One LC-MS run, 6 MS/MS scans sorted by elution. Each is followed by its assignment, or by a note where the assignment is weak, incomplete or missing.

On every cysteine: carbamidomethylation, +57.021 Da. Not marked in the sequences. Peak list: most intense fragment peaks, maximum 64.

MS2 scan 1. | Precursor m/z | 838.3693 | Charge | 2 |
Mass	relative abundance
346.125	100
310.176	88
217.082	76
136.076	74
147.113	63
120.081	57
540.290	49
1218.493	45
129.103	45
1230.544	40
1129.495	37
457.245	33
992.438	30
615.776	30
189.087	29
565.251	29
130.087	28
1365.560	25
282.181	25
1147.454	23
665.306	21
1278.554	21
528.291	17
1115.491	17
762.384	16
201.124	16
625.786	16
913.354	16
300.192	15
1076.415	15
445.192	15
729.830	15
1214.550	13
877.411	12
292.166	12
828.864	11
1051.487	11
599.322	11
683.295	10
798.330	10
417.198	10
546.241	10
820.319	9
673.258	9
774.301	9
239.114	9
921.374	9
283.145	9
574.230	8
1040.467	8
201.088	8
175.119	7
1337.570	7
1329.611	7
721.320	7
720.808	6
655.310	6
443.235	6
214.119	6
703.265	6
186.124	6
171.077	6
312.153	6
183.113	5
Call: SEEVTHDDYAAFYK with an M+1 precursor (0.99)
Calculated mass: 1673.7209 Da | Bonds covered: 12 of 13 | From protein: Heat shock protein 90 (HSP2, D7FJU9)
Peak labels: 147.113 = y1, 310.176 = y2, 457.245 = y3, 599.322 = y5, 762.384 = y6, 877.411 = y7, 992.438 = y8, 1129.495 = y9, 565.251 = y9 2+, 1230.544 = y10, 615.776 = y10 2+, 1329.611 = y11, 665.306 = y11 2+, 729.830 = y12 2+, 217.082 = b2, 346.125 = b3, 445.192 = b4, 546.241 = b5, 683.295 = b6, 798.330 = b7, 913.354 = b8, 1076.415 = b9, 1147.454 = b10, 574.230 = b10 2+, 1218.493 = b11, 1365.560 = b12, 129.103 = y1-H2O, 130.087 = y1-NH3, 292.166 = y2-H2O, 721.320 = y12-NH3 2+, 189.087 = a2, 417.198 = a4, 1337.570 = a12, 828.864 = precursor-H2O 2+, 183.113 = VT-H2O internal, 201.124 = VT internal, 239.114 = TH internal, 120.081 = imm(F), 136.076 = imm(Y)

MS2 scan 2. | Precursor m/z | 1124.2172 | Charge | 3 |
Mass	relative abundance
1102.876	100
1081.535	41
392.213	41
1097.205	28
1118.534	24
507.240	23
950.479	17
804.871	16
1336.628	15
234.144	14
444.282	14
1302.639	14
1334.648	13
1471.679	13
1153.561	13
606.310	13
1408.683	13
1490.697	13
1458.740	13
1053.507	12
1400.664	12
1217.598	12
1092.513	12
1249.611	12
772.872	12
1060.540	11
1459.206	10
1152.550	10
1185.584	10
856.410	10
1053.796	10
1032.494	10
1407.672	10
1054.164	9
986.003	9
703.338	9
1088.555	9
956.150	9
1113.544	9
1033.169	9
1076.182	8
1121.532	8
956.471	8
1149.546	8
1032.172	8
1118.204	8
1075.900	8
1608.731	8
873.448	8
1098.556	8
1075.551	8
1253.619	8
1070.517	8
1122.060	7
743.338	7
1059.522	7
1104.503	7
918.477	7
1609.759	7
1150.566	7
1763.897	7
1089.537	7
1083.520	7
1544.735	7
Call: VINDNFGIKEALM(+15.99)TTVHAM(+31.99)TATQMVVDGTSK (0.30); or VINDNFGIKEALM(+15.99)TTVHAMTATQM(+31.99)VVDGTSK (0.05)
Positional isomers that this scan does not fully resolve.
Peak labels, taking the likeliest candidate: 234.144 = y2, 392.213 = y4, 507.240 = y5, 606.310 = y6, 1471.679 = y14, 1608.731 = y15, 804.871 = y15 2+, 1249.611 = y23 2+, 1334.648 = y25 2+, 703.338 = b6, 873.448 = b8, 950.479 = b17 2+, 986.003 = b18 2+, 1153.561 = b21 2+, 1217.598 = y23-CH4SO 2+, 743.338 = b7-NH3, 856.410 = b8-NH3, 1113.544 = b10-NH3, 1102.876 = precursor-CH4SO 3+, 1118.204 = precursor-H2O 3+, 1118.534 = precursor-NH3 3+

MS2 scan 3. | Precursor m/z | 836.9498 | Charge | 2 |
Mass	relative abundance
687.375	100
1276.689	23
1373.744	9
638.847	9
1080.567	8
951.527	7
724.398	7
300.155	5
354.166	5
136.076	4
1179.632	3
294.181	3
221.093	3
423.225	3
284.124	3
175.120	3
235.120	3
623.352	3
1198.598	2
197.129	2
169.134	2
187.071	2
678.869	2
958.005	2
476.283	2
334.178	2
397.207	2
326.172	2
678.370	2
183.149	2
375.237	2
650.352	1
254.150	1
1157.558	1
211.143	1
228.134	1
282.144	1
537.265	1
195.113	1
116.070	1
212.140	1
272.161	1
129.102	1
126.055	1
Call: ADLPPVENITFTSIR (0.99)
Calculated mass: 1671.8832 Da | Bonds covered: 11 of 14 | From protein: K Homology domain-containing protein (Esi_0037_0044, D8LLL1)
Peak labels: 175.120 = y1, 375.237 = y3, 476.283 = y4, 623.352 = y5, 724.398 = y6, 951.527 = y8, 1080.567 = y9, 1179.632 = y10, 1276.689 = y11, 638.847 = y11 2+, 1373.744 = y12, 687.375 = y12 2+, 187.071 = b2, 300.155 = b3, 397.207 = b4, 678.370 = y12-H2O 2+, 282.144 = b3-H2O, 272.161 = a3, 169.134 = PV-CO internal, 183.149 = LP-CO internal, 195.113 = PP internal, 197.129 = PV internal, 211.143 = LP internal, 228.134 = NI internal, 294.181 = PPV internal, 326.172 = DLP internal, 423.225 = DLPP internal, 537.265 = PPVEN internal, 650.352 = PPVENI internal, 678.869 = y12-H2O 2+ 13C

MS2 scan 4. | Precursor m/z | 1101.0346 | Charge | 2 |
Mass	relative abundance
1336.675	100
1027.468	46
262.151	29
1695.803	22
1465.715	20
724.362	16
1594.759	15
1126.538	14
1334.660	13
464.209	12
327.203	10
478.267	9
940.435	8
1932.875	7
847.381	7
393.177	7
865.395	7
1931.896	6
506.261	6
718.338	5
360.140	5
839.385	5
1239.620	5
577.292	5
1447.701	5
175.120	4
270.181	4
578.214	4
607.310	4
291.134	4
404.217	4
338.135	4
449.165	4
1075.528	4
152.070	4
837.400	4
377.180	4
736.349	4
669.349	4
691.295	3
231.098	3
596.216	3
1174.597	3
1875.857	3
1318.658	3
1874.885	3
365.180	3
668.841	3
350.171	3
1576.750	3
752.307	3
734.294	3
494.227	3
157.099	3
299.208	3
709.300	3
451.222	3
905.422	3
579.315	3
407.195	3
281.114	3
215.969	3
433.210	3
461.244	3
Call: unassigned

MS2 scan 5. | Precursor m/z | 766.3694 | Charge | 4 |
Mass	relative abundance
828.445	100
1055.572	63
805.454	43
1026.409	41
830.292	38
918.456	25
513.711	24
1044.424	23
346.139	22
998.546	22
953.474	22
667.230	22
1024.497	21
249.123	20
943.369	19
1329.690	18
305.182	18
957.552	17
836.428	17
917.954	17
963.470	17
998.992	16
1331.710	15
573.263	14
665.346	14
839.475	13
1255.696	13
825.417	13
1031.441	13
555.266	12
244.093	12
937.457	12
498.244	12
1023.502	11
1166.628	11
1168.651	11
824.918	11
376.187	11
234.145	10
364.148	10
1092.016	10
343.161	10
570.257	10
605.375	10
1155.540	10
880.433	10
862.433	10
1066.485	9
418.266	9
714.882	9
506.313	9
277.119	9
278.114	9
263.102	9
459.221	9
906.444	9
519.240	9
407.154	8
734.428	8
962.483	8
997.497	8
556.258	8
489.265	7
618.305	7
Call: PHDDSDYLTIAYNEVYNNVNHGIIASK (0.99)
Calculated mass: 3061.4417 Da | Bonds covered: 14 of 26 | From protein: Mannuronan C-5-epimerase 4 (MEP4, D8LC73)
Peak labels: 234.145 = y2, 305.182 = y3, 418.266 = y4, 839.475 = y8, 1166.628 = y11, 1329.690 = y12, 665.346 = y12 2+, 714.882 = y13 2+, 836.428 = y15 2+, 917.954 = y16 2+, 953.474 = y17 2+, 667.230 = b6, 830.292 = b7, 943.369 = b8, 1044.424 = b9, 1026.409 = b9-H2O, 513.711 = b9-H2O 2+, 570.257 = b10-H2O 2+, 343.161 = NEV internal, 407.154 = YNE internal, 918.456 = y16 2+ 13C

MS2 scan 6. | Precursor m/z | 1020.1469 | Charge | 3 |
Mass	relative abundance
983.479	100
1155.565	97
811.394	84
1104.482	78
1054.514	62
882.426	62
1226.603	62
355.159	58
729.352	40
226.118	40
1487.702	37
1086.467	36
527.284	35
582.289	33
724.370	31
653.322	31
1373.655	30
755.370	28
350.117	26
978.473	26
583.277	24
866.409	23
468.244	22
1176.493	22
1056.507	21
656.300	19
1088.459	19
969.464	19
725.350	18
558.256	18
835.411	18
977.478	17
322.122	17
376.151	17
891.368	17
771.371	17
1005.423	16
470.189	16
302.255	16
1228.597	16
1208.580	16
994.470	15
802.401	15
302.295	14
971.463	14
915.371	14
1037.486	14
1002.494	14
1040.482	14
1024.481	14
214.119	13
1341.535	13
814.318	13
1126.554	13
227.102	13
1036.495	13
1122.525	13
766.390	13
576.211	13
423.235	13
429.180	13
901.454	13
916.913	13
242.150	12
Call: M(+15.99)WPEW(+31.99)LNVPQELNFATATASATETFR (0.35); or M(+15.99)W(+31.99)PEWLNVPQELNFATATASATETFR (0.35); or MW(+15.99)PEW(+31.99)LNVPQELNFATATASATETFR (0.10)
Positional isomers that this scan does not fully resolve.
From protein: Uncharacterized protein (Esi_0103_0021, D8LCE7)
Peak labels, taking the likeliest candidate: 423.235 = y3, 653.322 = y5, 724.370 = y6, 811.394 = y7, 882.426 = y8, 983.479 = y9, 1054.514 = y10, 1155.565 = y11, 1226.603 = y12, 1373.655 = y13, 1487.702 = y14, 891.368 = b6, 1005.423 = b7, 1104.482 = b8, 1036.495 = y10-H2O, 1037.486 = y10-NH3, 1208.580 = y12-H2O, 969.464 = y18-NH3 2+, 1040.482 = b8-CH4SO, 1086.467 = b8-H2O, 214.119 = NV internal, 226.118 = PQ internal, 227.102 = PE internal, 355.159 = PQE internal, 468.244 = PQEL internal, 558.256 = PEW(+31.99)L internal, 582.289 = PQELN internal, 729.352 = PQELNF internal, 771.371 = PEW(+31.99)LNV internal

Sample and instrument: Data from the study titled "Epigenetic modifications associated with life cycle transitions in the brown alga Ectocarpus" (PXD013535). The sample was prepared from Ectocarpus siliculosus. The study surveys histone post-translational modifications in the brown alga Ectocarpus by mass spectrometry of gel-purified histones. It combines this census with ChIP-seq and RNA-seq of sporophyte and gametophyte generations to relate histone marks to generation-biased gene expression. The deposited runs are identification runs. Experimental condition: strain: Ec32; material: histones from isolated nuclei; extract: acid-extracted histones, SDS-PAGE gel band, protease digest. Digestion enzyme: trypsin. How were the spectra acquired? On Q Exactive HF-X, using HCD.